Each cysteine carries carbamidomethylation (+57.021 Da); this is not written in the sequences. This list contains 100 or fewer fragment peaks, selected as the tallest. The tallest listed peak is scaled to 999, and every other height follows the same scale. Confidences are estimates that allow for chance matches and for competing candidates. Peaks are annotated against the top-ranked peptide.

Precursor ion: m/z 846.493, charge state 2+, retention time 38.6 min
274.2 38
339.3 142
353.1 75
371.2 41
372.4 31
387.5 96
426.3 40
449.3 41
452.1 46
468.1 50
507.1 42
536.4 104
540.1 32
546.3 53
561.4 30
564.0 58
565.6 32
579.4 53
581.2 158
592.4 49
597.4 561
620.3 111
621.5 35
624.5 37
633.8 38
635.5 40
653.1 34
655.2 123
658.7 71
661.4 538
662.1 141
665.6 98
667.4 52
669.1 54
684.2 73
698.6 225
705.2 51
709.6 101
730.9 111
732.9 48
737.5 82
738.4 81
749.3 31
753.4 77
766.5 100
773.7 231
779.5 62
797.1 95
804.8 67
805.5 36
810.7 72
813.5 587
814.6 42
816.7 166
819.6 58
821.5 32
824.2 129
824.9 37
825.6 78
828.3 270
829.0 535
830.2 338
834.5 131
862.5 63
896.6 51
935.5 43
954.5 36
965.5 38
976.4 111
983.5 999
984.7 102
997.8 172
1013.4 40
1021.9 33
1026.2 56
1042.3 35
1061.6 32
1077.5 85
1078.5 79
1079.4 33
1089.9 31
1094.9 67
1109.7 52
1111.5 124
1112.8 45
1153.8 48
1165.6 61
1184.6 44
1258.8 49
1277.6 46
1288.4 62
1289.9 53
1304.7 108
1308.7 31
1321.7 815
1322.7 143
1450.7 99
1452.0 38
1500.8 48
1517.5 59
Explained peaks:
ion	m/z
y2	274.2
y5	597.4
y6	698.6
y7	813.5
y9	983.5
y10	1111.5
y12	1321.7
y12++	661.4
y13	1450.7
b3	371.2
b4	468.1
b5	581.2
b6	709.6
b7	766.5
y5-H2O	579.4
y9-H2O	965.5
y12-NH3	1304.7
b3-H2O	353.1
b7-NH3	749.3
b8-NH3	862.5
b9-H2O	976.4
b10-H2O	1077.5
b14-NH3	1500.8
y7 isotope	814.6
y9 isotope	984.7
y12 isotope	1322.7
Assignment: QLEPLQGIDTPLLVR
Confidence in the match: high
Molecular formula: C76H130N20O23
Explained intensity: 48%
Bond coverage: 10 of 14
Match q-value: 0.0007
Protein's organism: Trypanosoma brucei
Observed mass: 1690.971 Da
Residues the ladder does not order: Q1-L2, P11-L13, V14-R15

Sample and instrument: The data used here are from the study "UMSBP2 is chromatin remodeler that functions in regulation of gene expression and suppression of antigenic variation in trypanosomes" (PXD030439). The sample analysed here came from Trypanosoma brucei. Sample details: material: cell lysate; treatment: affinity pull-down with TbUMSBP2 bait; extract: high-salt eluate, SDS-PAGE gel band, tryptic digest. Peptides were generated by digestion with trypsin. Spectra from LTQ Orbitrap, fragmentation method CID. The fragment scans are low resolution (about ±0.5 m/z).